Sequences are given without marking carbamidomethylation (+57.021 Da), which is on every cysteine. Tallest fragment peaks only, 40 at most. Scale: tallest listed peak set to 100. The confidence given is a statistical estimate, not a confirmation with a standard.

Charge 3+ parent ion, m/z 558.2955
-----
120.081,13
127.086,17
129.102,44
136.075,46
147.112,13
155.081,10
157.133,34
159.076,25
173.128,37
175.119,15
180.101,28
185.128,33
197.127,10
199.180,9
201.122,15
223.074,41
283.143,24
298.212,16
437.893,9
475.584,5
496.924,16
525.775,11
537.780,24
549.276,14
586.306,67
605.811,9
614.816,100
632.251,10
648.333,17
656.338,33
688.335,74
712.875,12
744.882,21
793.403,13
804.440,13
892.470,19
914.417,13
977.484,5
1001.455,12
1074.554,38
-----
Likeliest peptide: ALIM[Oxidation]GPPGSGKGTVSER
Conf.: 99%
Elemental formula: C70H121N21O24S
Precursor error: +1.9 ppm
Organism: Stylophora pistillata
Measured neutral mass: 1671.865 Da
Order taken from the database: A1-L2, P7-K11, G12-E16
Ions assigned:
175.119 → y1+
648.333 → y6+
1074.554 → y11+
537.780 → y11++
586.306 → y12++
614.816 → y13++
688.335 → y14++
744.882 → y15++
496.924 → y15+++
185.128 → b2+
298.212 → b3+
605.811 → y13-H2O++
656.338 → y14-CH4SO++
712.875 → y15-CH4SO++
157.133 → a2+
127.086 → int(GP-CO)
155.081 → int(GP)
159.076 → int(GT)
173.128 → int(TV-CO)
201.122 → int(TV)

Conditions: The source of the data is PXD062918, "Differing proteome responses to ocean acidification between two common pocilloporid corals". This one is from Stylophora pistillata. The sample: material: whole body tissue; treatment: seawater pCO2 ~940 ppm; time: 62 days; medium: seawater at 28 C; method: Q Exactive HF, label-free. The proteins had been digested by trypsin. How were the ions fragmented? By HCD.